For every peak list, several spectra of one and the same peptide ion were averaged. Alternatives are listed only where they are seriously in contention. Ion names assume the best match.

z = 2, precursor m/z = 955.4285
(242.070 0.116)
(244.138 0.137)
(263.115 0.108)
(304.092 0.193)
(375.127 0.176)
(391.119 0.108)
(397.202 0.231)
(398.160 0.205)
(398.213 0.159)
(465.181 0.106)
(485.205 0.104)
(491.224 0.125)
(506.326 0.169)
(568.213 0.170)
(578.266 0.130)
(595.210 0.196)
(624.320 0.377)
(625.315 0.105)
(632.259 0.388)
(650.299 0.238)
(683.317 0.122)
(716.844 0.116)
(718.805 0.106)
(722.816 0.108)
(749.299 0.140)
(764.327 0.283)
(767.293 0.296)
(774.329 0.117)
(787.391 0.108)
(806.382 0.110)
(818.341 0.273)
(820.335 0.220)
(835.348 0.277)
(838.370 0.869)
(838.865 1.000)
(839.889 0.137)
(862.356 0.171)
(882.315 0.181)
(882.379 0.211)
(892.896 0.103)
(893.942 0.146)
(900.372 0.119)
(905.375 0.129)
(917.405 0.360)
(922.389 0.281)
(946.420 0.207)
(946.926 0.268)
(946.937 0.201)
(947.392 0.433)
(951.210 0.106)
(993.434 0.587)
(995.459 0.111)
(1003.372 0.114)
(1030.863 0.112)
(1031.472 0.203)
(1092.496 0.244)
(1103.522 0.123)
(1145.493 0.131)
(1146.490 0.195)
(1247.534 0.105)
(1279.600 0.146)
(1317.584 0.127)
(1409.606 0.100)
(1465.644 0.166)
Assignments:
m/z 398.160: int PNGE
m/z 485.205: b5-18
m/z 491.224: y4
m/z 578.266: y5
m/z 632.259: b6
m/z 764.327: y7
m/z 818.341: b7
m/z 835.348: y8
m/z 838.370: y16^2
m/z 838.865: y16^2 M+1
m/z 900.372: b8-17
m/z 905.375: y9-17
m/z 917.405: b8
m/z 922.389: y9
m/z 946.420: prec-18^2
m/z 946.926: prec-18^2 M+1
m/z 946.937: prec-18^2 M+1
m/z 993.434: y10
m/z 1092.496: y11
m/z 1146.490: b11
Peptide call: FSPNGEWVASADASGC(cam)VR - high, 99%
Modifications: carbamidomethylation on C16
Chemical formula: C81H120N24O28S
Share of listed intensity explained: 47%
Backbone bonds with an ion: 9 of 17
Stretches of unproven order: F1-S2, P3-E6, D12-A13, G15-R18

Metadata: Taxon: Zea mays. MS2 fragmentation method: CID.